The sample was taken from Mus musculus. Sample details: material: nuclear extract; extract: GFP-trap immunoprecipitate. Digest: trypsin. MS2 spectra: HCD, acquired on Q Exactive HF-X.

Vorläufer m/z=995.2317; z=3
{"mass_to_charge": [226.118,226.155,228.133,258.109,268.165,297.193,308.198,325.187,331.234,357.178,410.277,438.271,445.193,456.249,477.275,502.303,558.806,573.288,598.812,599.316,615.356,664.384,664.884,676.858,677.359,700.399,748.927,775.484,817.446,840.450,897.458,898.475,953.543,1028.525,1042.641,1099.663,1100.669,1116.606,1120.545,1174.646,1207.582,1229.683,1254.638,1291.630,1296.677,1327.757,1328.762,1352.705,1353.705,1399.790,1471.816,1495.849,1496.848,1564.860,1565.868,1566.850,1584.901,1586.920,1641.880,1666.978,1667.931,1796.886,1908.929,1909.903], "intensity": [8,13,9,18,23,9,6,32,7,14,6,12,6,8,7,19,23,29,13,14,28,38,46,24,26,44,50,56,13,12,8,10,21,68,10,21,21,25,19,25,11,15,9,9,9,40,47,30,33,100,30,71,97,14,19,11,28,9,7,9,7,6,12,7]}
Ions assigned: [(1174.646, "y11"), (1399.790, "y13 +PK"), (700.399, "y13 2+"), (953.543, "b9"), (477.275, "b9 2+"), (1116.606, "b10 +Y"), (558.806, "b10 2+"), (1229.683, "b11 +L"), (1471.816, "b13 +LE"), (1584.901, "b14 +I"), (1495.849, "y14-NH3"), (1496.848, "y14-NH3 isotope")]
Sequence: GLVREDAVLYLLEIPKGETVTILAQSR
Chance of being right: 0.90
Modifications: none | Chemical formula: C134H227N35O41 | Calculated monoisotopic mass: 2982.6754 Da | Matched intensity: 33% | Cleavages seen: 6 of 26 | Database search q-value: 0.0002 | Precursor neutral mass: 2982.673 Da | Order taken from the database: G1-L9, L12-E13, P15-K16, G17-R27